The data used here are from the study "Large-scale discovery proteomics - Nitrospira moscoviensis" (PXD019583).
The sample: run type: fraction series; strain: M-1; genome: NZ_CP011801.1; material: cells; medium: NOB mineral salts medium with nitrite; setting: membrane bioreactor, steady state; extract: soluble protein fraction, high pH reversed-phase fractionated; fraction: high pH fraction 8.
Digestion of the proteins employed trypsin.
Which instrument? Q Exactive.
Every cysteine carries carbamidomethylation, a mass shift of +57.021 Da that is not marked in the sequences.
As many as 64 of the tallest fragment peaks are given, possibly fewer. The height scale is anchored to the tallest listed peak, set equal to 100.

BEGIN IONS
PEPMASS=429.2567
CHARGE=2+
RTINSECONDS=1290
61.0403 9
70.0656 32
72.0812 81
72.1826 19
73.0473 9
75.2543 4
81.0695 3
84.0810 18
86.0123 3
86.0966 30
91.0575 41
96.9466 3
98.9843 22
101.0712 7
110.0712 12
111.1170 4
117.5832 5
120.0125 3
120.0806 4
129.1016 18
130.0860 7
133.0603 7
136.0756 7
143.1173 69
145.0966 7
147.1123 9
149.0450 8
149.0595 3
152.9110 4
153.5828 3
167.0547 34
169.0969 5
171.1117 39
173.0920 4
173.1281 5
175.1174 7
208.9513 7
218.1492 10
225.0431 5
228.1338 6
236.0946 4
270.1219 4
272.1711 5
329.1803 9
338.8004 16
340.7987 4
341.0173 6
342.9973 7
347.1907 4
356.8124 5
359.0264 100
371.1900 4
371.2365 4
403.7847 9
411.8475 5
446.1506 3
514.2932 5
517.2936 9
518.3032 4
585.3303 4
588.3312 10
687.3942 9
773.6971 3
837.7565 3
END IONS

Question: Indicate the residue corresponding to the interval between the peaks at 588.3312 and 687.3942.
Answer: With a residue mass of 99.0684, valine (V) matches the gap of 99.0630.

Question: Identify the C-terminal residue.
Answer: It is lysine (K).

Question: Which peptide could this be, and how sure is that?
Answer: AVVAGIEAK
Estimated probability: 99%

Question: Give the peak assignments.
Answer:
147.11 y1
218.15 y2
347.19 y3
517.29 y5
588.33 y6
687.39 y7
171.11 b2
129.10 y1-H2O
130.09 y1-NH3
329.18 y3-H2O
143.12 a2
228.13 internal VAG
371.19 internal AGIE
72.08 V immonium
84.08 K-NH3 immonium
86.10 L/I immonium

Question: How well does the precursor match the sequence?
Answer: Theory gives m/z 429.2582; the error is then -3.5 ppm.

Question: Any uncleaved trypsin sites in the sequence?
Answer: Missed sites: 0.